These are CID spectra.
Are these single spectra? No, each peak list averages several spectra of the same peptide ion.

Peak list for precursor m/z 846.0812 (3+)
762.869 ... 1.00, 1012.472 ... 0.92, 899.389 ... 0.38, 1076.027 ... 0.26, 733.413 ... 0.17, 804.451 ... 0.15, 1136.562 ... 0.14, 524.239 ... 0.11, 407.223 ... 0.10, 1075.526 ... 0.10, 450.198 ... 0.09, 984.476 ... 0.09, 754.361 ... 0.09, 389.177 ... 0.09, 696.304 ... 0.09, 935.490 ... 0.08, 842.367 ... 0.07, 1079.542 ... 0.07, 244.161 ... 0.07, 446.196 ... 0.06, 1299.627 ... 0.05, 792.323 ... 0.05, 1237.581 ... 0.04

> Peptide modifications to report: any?
No reportable modification.

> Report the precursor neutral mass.
Subtract 1.00728 from the m/z and multiply the result by 3: 2535.222 Da.

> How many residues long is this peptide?
Peptide length = 25 residues.

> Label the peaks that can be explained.
244.161: y2 +PK
407.223: y3 +Y
733.413: y7
804.451: y8 +A
935.490: y9 +M
1079.542: y11 +GS
1136.562: y12 +G
1299.627: y13 +Y
762.869: y15²⁺ +PQ
524.239: b5
842.367: b8 +GNF
899.389: b9 +G
450.198: b9²⁺
1012.472: b10 +I
1237.581: b12 +PQ
754.361: y15-NH3²⁺
984.476: a10
389.177: int PQY
446.196: int PQYG

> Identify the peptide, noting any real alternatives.
HDSAIGNFGIPQYGGSMAGAVVYPK [0.99]

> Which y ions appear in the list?
y2, y3, y7, y8, y9, y11, y12, y13 and y15.